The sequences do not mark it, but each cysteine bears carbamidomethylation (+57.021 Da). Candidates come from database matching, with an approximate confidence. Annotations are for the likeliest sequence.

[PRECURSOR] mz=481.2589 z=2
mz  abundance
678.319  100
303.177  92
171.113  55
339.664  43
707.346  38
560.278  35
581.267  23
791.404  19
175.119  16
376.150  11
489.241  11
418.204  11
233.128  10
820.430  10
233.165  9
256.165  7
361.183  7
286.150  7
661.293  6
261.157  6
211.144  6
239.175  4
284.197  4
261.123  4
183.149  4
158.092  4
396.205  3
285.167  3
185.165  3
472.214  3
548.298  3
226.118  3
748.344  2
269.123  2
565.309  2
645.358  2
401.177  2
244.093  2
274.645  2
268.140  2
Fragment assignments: 175.119 is y1 +R, 303.177 is y2 +Q, 418.204 is y3 +D, 581.267 is y4 +Y, 678.319 is y5 +P, 339.664 is y5^2, 791.404 is y6 +L, 396.205 is y6^2, 171.113 is b2 +AV, 284.197 is b3 +L, 158.092 is y1-NH3, 285.167 is y2-H2O, 286.150 is y2-NH3, 401.177 is y3-NH3, 661.293 is y5-NH3, 183.149 is LP-CO internal, 211.144 is LP internal, 233.128 is PY-CO internal, 244.093 is DQ internal, 261.123 is PY internal, 376.150 is PYD internal
ID: AVLPYDQR (very strong)
Modifications: none
Molecular formula: C43H68N12O13
Calculated mass: 960.5029 Da
Bonds covered: 6 of 7
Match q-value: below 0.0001
Residues whose order the peaks leave open: A1-V2

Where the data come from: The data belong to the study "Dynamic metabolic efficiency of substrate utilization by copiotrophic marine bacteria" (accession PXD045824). Species listed for the study: Alteromonas macleodii and Ruegeria pomeroyi DSS-3. Proteolysis was carried out with trypsin. Recorded on Orbitrap Fusion.